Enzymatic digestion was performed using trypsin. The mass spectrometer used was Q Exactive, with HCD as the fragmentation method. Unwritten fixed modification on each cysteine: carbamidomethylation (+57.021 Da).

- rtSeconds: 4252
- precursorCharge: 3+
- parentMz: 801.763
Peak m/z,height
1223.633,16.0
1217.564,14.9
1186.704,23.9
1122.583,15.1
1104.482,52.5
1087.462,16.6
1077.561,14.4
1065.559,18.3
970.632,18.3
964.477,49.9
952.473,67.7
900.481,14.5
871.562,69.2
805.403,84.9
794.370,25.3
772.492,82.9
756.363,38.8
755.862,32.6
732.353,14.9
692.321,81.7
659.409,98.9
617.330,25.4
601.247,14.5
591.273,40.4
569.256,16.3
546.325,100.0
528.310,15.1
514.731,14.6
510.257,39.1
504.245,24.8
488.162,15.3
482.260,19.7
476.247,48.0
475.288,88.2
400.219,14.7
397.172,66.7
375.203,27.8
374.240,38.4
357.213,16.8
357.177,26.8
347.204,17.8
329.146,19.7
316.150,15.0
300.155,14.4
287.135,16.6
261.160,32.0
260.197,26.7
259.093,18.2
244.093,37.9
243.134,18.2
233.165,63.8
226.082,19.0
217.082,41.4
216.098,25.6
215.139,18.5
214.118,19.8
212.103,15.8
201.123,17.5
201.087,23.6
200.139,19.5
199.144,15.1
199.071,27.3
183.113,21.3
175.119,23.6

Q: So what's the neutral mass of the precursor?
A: The m/z less the proton mass (1.00728), all multiplied by 3, is 2402.267 Da.

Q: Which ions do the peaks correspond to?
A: 183.113 -> int(LS-H2O), 199.071 -> int(SE-H2O), 199.144 -> int(VV), 201.123 -> int(LS), 215.139 -> int(EL-CO), 216.098 -> int(TN), 217.082 -> int(SE), 226.082 -> int(NE-H2O), 233.165 -> a2, 243.134 -> int(EL), 244.093 -> int(NE), 260.197 -> y2, 261.160 -> b2, 287.135 -> int(ATN), 316.150 -> int(SEV), 347.204 -> a3, 357.177 -> int(INE), 357.213 -> y3-NH3, 374.240 -> y3, 375.203 -> b3, 400.219 -> int(LATN), 475.288 -> y4, 476.247 -> a4, 488.162 -> int(DENE), 504.245 -> b4, 528.310 -> y5-H2O, 546.325 -> y5, 617.330 -> b5, 659.409 -> y6, 732.353 -> b6, 772.492 -> y7, 871.562 -> y8, 970.632 -> y9, 1087.462 -> b9-NH3, 1104.482 -> b9, 1186.704 -> y11, 1217.564 -> b10

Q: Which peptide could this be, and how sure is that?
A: FINELDENELSEVVLLATNLK (confidence 0.99)

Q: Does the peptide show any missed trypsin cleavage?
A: None present.

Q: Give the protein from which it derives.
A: Plasmid partition protein B (VSAL_p840_41, B6ET12), residues 231 to 251.

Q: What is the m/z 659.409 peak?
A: Peak at m/z 659.409, assigned y6: the last 6 residues (LATNLK), charge 1+.

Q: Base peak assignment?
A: The annotation at m/z 546.325 is y5, which stands for the last 5 residues (ATNLK), charge 1+.